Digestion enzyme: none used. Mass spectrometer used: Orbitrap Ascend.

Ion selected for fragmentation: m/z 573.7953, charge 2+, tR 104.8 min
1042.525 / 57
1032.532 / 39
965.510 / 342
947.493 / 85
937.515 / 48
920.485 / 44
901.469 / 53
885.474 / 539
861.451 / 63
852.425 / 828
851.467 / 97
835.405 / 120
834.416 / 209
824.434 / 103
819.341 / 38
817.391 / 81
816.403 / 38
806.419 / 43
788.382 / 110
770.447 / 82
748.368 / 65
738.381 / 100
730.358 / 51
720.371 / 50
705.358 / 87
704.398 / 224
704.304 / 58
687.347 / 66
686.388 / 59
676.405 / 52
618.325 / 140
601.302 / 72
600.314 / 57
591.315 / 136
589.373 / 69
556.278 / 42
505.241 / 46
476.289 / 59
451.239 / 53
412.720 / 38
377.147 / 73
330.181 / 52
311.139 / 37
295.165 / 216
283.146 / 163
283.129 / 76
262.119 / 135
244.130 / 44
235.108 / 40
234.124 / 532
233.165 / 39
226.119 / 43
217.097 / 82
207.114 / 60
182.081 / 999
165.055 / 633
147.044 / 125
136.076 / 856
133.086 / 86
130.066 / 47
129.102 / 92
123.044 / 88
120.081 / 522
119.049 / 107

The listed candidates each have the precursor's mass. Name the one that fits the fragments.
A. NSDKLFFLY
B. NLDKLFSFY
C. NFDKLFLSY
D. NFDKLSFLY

Choice D (NFDKLSFLY). Matched b and y fragment ions: 6 for A, 3 for B, 9 for C and 12 for D.

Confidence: very strong
Fragment assignments:
imm(F)	120.081
imm(Y)	136.076
y1+	182.081
int SF-CO	207.114
int SF-H2O	217.097
a2+	234.124
int SF	235.108
int DK	244.130
b2+	262.119
y2+	295.165
b3+	377.147
int KLSF	476.289
b4+	505.241
b5-H2O+	600.314
b5-NH3+	601.302
b5+	618.325
b6-H2O+	687.347
b6+	705.358
y6+	770.447
a7+	824.434
b7-H2O+	834.416
b7-NH3+	835.405
b7+	852.425
y7+	885.474
a8+	937.515
b8-H2O+	947.493
b8+	965.510
y8+	1032.532